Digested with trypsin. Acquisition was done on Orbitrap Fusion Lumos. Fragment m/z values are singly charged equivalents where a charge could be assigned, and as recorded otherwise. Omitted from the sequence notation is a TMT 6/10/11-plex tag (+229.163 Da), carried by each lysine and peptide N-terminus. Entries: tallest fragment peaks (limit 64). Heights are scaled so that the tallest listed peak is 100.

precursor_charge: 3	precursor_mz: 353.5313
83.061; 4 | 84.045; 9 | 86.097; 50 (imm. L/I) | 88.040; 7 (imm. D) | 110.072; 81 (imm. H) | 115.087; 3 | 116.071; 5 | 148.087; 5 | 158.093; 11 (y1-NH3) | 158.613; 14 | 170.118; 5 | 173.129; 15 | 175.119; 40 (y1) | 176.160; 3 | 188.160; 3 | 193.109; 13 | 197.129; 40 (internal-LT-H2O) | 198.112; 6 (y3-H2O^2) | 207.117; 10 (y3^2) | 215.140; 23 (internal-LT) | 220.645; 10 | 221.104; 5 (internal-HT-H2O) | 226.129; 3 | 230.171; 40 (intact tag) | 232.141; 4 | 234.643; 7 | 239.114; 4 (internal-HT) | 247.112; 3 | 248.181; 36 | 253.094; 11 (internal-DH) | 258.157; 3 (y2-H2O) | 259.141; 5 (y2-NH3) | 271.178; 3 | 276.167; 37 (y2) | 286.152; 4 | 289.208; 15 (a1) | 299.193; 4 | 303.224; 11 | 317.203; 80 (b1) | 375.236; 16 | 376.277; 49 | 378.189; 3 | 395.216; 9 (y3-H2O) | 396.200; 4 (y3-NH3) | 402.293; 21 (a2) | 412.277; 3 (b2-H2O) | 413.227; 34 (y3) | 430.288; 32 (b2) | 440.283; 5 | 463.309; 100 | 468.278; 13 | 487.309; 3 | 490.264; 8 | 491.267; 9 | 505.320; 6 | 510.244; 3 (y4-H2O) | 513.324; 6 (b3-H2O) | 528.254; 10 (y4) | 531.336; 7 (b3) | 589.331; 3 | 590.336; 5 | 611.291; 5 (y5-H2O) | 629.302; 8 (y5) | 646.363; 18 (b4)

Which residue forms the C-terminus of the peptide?
Arginine, R.

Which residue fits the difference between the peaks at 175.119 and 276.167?
The gap comes to 101.048. The residue that fits is threonine (T), residue mass 101.048.

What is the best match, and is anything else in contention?
SLTDHTR
Chance of being right: 0.99

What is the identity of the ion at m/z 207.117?
You are looking at y3^2 at m/z 207.117, which corresponds to the last 3 residues (HTR), charge 2+.

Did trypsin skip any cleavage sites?
None present.

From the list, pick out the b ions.
b1, b2, b3 and b4.